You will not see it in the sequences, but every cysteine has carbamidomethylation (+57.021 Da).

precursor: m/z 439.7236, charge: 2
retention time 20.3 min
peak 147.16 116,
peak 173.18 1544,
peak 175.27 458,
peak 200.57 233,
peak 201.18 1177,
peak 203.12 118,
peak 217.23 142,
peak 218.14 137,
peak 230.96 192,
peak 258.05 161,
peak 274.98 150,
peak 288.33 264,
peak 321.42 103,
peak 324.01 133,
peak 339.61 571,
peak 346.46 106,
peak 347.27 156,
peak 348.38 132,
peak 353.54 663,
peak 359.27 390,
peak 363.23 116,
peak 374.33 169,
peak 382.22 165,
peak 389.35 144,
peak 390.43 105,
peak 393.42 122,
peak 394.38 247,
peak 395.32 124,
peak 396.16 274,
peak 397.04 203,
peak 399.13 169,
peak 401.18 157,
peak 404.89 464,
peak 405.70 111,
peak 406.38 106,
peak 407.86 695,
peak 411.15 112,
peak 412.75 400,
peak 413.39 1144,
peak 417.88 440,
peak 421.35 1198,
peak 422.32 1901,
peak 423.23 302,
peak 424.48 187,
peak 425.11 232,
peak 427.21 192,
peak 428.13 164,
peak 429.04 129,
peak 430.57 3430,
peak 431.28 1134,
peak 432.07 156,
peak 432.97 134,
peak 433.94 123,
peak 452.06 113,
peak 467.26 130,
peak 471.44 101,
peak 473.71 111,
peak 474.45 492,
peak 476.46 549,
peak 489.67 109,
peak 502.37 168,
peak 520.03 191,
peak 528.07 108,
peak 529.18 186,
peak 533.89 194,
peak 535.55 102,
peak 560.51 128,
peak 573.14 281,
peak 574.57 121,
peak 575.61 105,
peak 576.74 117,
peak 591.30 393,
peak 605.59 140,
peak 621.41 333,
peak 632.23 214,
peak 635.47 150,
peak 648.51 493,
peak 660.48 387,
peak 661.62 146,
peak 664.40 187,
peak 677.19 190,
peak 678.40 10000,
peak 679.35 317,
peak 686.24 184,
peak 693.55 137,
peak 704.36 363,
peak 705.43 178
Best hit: SLGM[Oxidation]N[Deamidated]AIR
Confidence in the match: near certain
Calculated mass: 877.4328 Da
Cleavages seen: 6 of 7
Neutral mass: 877.433 Da
Marked peaks: y1 175.27, y2 288.33, y3 359.27, y4 474.45, y5 621.41, y6 678.40, b2 201.18, b6 591.30, b7 704.36, a2 173.18, p-18^2 430.57, y6 13C 679.35, b7 13C 705.43

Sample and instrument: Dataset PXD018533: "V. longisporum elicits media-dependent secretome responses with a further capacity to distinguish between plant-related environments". Organism: Verticillium longisporum. The digesting enzyme was trypsin. Mass spectrometer: LTQ Orbitrap Velos. Fragmentation method: CID. MS2 resolution: low (0.5 m/z tolerance).